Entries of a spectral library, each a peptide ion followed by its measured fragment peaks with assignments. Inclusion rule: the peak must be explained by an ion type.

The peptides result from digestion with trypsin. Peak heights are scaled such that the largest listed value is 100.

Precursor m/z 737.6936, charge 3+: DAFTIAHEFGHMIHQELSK
<pre>
159.076[100] = a2
187.071[75] = b2
187.144[23] = int TI-CO
209.103[42] = int AH
215.139[16] = int TI
216.134[15] = y2-H2O
221.128[22] = int FT-CO
231.113[29] = int FT-H2O
234.145[64] = y2
249.098[15] = int HE-H2O
249.123[32] = int FT
258.109[7] = int QE
266.125[15] = int HQ
267.109[22] = int HE
322.187[6] = int IAH
334.139[59] = b3
338.145[29] = int AHE
347.229[22] = y3
417.177[74] = b4-H2O
435.187[47] = b4
451.231[6] = int IAHE
476.272[30] = y4
508.247[9] = int IHQE
530.260[25] = b5-H2O
586.317[7] = y5-H2O
587.300[14] = y5-NH3
604.333[29] = y5
605.328[6] = y5 iso1
699.342[7] = y18+++
741.389[71] = y6
756.374[9] = b7
832.398[7] = y14++
854.470[36] = y7
885.409[9] = b8
985.513[32] = y8
1089.502[29] = b10
1122.576[9] = y9
1179.592[17] = y10
1326.652[17] = y11
1327.655[22] = y11 iso1
1328.677[15] = y11 iso2
1455.706[20] = y12
</pre>
Conf.: almost certain, 99%